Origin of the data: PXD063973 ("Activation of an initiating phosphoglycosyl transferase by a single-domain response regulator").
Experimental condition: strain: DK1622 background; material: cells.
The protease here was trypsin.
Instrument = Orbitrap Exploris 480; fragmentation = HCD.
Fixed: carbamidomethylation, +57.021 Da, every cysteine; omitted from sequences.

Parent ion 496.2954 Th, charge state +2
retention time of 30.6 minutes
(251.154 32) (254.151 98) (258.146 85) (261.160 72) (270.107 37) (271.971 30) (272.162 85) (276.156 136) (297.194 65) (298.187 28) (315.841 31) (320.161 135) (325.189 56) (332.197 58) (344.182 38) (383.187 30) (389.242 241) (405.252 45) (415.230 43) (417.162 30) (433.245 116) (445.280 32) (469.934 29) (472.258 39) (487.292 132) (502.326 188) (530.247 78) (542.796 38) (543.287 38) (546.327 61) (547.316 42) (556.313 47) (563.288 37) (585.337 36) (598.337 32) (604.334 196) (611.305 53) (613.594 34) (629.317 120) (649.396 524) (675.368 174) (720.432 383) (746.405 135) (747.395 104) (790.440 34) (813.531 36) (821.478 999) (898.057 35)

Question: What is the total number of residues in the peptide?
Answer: 9 residues.

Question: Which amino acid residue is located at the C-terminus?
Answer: Lysine, K.

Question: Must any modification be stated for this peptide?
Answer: Nope.

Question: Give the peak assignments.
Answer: y2 +EK at 276.156, y3 +L at 389.242, y4 +L at 502.326, y5 +F at 649.396, y6 +A at 720.432, y7 +T at 821.478, b3 +GIT at 272.162, y2-H2O at 258.146, b3-H2O at 254.151, b4-H2O at 325.189, b5-H2O at 472.258, b6-H2O at 585.337, precursor-H2O 2+ at 487.292, internal-FL at 261.160, internal-TAF at 320.161, internal-AFL at 332.197, internal-ITAF at 433.245, internal-AFLL at 445.280

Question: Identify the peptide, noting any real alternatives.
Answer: GITAFLLEK (99%)

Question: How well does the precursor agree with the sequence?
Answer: Error +1.3 ppm vs. calculated m/z 496.2948.

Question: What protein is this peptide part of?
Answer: Cyclohex-1-ene-1-carbonyl-CoA dehydrogenase (HNV28_13065, A0A7Y4MR75), residues 180 to 188.

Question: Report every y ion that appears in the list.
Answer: y2, y3, y4, y5, y6 and y7.